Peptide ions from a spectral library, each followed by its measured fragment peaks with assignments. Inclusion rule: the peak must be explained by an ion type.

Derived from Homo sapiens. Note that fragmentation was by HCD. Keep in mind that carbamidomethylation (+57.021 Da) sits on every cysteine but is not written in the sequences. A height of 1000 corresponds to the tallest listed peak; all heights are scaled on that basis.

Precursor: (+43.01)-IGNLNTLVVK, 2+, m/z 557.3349
147.113|161 "y(1)+"
157.097|235 "b(1)+"
214.119|75 "b(2)+"
246.181|175 "y(2)+"
285.155|145 "internal-GNL"
311.171|77 "internal-LNT-H2O"
328.160|91 "b(3)+"
329.182|118 "internal-LNT"
345.249|126 "y(3)+"
428.252|70 "internal-NTLV"
441.244|63 "b(4)+"
458.334|78 "y(4)+"
559.382|135 "y(5)+"
673.423|395 "y(6)+"
786.509|216 "y(7)+"
900.551|148 "y(8)+"
957.572|1000 "y(9)+"
Posterior probability: 0.99

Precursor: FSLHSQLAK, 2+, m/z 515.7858
110.071|576 "H immonium"
120.081|921 "F immonium"
129.102|976 "y(1)-H2O+"
130.086|519 "y(1)-NH3+"
147.112|690 "y(1)+"
200.138|130 "y(2)-H2O+"
207.112|406 "a(2)+"
216.097|95 "internal-SQ"
218.149|365 "y(2)+"
223.154|94 "internal-LH-CO"
235.105|305 "b(2)+"
251.149|210 "internal-LH"
329.181|112 "internal-SQL"
330.180|101 "b(3)-H2O+"
331.233|133 "y(3)+"
333.188|108 "y(6)-H2O++"
342.194|709 "y(6)++"
353.155|110 "internal-HSQ"
398.736|405 "y(7)++"
433.247|132 "y(8)-H2O++"
442.251|500 "y(8)++"
457.256|162 "a(4)+"
459.294|104 "y(4)+"
466.241|137 "internal-LHSQ"
485.248|141 "b(4)+"
506.782|271 "precursor-H2O++"
546.323|829 "y(5)+"
665.373|104 "y(6)-H2O+"
666.357|145 "y(6)-NH3+"
682.326|148 "b(6)-H2O+"
683.383|1000 "y(6)+"
796.466|395 "y(7)+"
813.422|308 "b(7)+"
866.453|141 "b(8)-H2O+"
883.501|315 "y(8)+"
Posterior probability: 0.99

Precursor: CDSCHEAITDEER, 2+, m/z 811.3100
110.072|169 "H immonium"
175.119|160 "y(1)+"
304.161|154 "y(2)+"
433.203|117 "y(3)+"
550.254|37 "y(9)++"
649.278|268 "y(5)+"
762.363|191 "y(6)+"
802.303|1000 "precursor-H2O++"
833.400|323 "y(7)+"
955.334|70 "b(8)-H2O+"
962.443|185 "y(8)+"
1099.505|34 "y(9)+"
Posterior probability: 0.98

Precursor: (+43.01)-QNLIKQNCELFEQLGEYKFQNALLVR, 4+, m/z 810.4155
101.071|60 "Q immonium"
102.055|151 "E immonium"
120.081|582 "F immonium"
136.076|351 "Y immonium"
175.119|167 "y(1)+"
249.123|64 "internal-FE-CO"
277.119|152 "internal-FE"
292.167|148 "internal-YK"
300.154|95 "internal-LGE"
387.274|109 "y(3)+"
405.180|116 "internal-FEQ"
500.361|121 "y(4)+"
544.838|163 "y(9)++"
626.369|194 "y(10)++"
685.444|135 "y(6)+"
719.393|1000 "y(12)++"
775.937|586 "y(13)++"
813.491|217 "y(7)+"
830.971|117 "y(14)-H2O++"
831.456|365 "y(14)-NH3++"
839.965|441 "y(14)++"
895.497|159 "y(15)-H2O++"
904.490|641 "y(15)++"
960.567|507 "y(8)+"
969.524|120 "y(16)-NH3++"
970.028|166 "y(16)-NH3++ iso1"
978.026|329 "y(16)++"
1088.678|142 "y(9)+"
1171.547|103 "b(9)+"
1284.645|112 "b(10)+"
Posterior probability: 0.90

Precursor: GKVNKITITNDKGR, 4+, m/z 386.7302
159.092|582 "y(4)+++"
175.120|120 "y(1)+"
187.144|527 "internal-IT-CO"
215.139|225 "internal-IT"
232.141|203 "y(2)+"
242.186|291 "internal-KI"
295.155|83 "y(5)++"
310.212|88 "internal-ITI-H2O"
328.223|66 "internal-ITI"
337.166|63 "y(6)-NH3++"
345.679|406 "y(6)++"
360.235|504 "y(3)+"
382.558|125 "y(10)+++"
402.221|275 "y(7)++"
443.740|87 "y(8)-H2O++"
452.746|634 "y(8)++"
475.261|265 "y(4)+"
500.281|84 "y(9)-H2O++"
509.288|595 "y(9)++"
564.330|72 "y(10)-H2O++"
564.822|76 "y(10)-NH3++"
572.278|145 "y(5)-NH3+"
573.336|665 "y(10)++"
589.305|453 "y(5)+"
673.330|161 "y(6)-NH3+"
690.352|1000 "y(6)+"
803.436|305 "y(7)+"
904.482|535 "y(8)+"
1017.566|211 "y(9)+"
Posterior probability: 0.98